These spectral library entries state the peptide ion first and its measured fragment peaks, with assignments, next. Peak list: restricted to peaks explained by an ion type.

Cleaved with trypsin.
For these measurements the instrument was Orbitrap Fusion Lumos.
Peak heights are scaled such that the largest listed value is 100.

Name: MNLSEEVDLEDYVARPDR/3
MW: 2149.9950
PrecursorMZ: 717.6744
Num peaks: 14
175.119 100 y1
246.091 76 b2
387.201 29 y3
438.738 47 y7 2+
617.318 64 y10 2+
674.827 32 y11 2+
675.332 34 y11 2+ iso1
724.361 34 y12 2+
788.883 38 y13 2+
789.385 54 y13 2+ iso1
853.407 61 y14 2+
896.921 100 y15 2+
953.464 57 y16 2+
1010.494 25 y17 2+
Estimated confidence: 99%

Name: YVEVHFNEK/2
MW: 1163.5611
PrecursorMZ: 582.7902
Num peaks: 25
110.071 28 imm. H
120.081 37 imm. F
129.102 77 y1-H2O
130.086 25 y1-NH3
136.075 100 imm. Y
147.113 36 y1
201.124 18 int. VE-CO
229.119 7 int. VE
235.144 68 a2
258.145 9 y2-H2O
263.140 21 b2
366.178 10 int. EVH
390.200 9 y3
392.182 13 b3
442.719 12 y7-H2O 2+
451.719 7 y7 2+
501.256 16 y8 2+
537.268 25 y4
628.305 8 b5
674.325 26 y5
773.397 19 y6
884.422 7 y7-H2O
885.407 8 y7-NH3
902.437 45 y7
1001.505 8 y8
Estimated confidence: 99%

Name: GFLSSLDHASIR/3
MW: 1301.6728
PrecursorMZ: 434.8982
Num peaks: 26
120.081 100 imm. F
158.092 7 y1-NH3
173.128 43 int. LS-CO
175.072 5 int. SS
175.119 50 y1
177.102 69 a2
183.113 7 int. LS-H2O
201.124 20 int. LS
205.097 13 b2
209.103 7 int. HA
233.165 13 int. FL-CO
261.160 35 int. FL
292.170 18 y5 2+
349.685 13 y6 2+
375.238 9 y3
406.227 5 y7 2+
440.737 7 y8-H2O 2+
446.274 27 y4
449.742 14 y8 2+
484.253 6 y9-H2O 2+
493.259 34 y9 2+
583.334 34 y5
698.360 31 y6
811.447 8 y7
898.479 10 y8
985.514 8 y9
Estimated confidence: 99%

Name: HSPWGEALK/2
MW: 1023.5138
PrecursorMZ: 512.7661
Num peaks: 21
102.055 13 imm. E
110.071 86 imm. H
129.102 100 y1-H2O
130.086 29 y1-NH3
147.113 57 y1
159.092 7 imm. W
197.104 18 a2
225.098 92 b2
260.197 9 y2
331.236 11 y3
470.205 8 int. PWGE
503.761 44 precursor-H2O 2+
517.301 14 y5
541.242 13 int. PWGEA
654.330 12 int. PWGEAL
694.302 8 b6
765.336 14 b7
782.418 9 y7-H2O
800.434 81 y7
860.409 8 b8-H2O
887.467 33 y8
Estimated confidence: 99%